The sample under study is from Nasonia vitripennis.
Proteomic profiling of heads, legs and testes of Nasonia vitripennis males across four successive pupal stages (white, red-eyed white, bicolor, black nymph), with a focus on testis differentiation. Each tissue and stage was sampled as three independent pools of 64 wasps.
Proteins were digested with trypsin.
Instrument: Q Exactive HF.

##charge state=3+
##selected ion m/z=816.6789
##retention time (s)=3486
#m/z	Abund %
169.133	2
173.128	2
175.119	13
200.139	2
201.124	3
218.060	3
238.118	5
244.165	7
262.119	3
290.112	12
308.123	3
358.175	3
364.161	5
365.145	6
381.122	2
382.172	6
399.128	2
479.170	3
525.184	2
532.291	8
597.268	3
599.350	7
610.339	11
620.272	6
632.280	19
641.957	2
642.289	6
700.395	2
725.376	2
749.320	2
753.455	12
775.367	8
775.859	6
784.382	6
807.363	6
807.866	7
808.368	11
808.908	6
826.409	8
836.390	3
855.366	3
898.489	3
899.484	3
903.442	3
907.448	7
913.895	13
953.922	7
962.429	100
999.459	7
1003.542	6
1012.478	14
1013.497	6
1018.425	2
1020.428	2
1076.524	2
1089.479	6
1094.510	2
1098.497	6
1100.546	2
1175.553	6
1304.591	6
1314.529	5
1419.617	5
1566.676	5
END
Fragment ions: 175.12 is y1, 610.34 is y5, 725.38 is y6, 826.41 is y7, 1012.48 is y9, 1175.55 is y10, 1304.59 is y11, 1419.62 is y12, 1566.68 is y13, 913.90 is y15++, 962.43 is y16++, 308.12 is b3, 365.15 is b4, 525.18 is b5, 953.92 is y16-NH3++, 290.11 is b3-H2O, 218.06 is internal GC[+57.0215], 358.18 is internal PPY, 381.12 is internal YGC[+57.0215], 620.27 is internal PPYFD
Best hit: GSYGC[+57.0215]PPYFDEYGETDQGLHR
Match confidence: almost certain
Modifications: carbamidomethylation on C5
Chemical formula: C107H146N28O37S
Calculated monoisotopic mass: 2447.0124 Da
Explained intensity: 51%
Backbone bonds with an ion: 13 of 20
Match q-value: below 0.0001
Protein match: E3 ubiquitin-protein ligase (A0A7M7LRT0)
Species: Nasonia vitripennis
Neutral mass: 2447.015 Da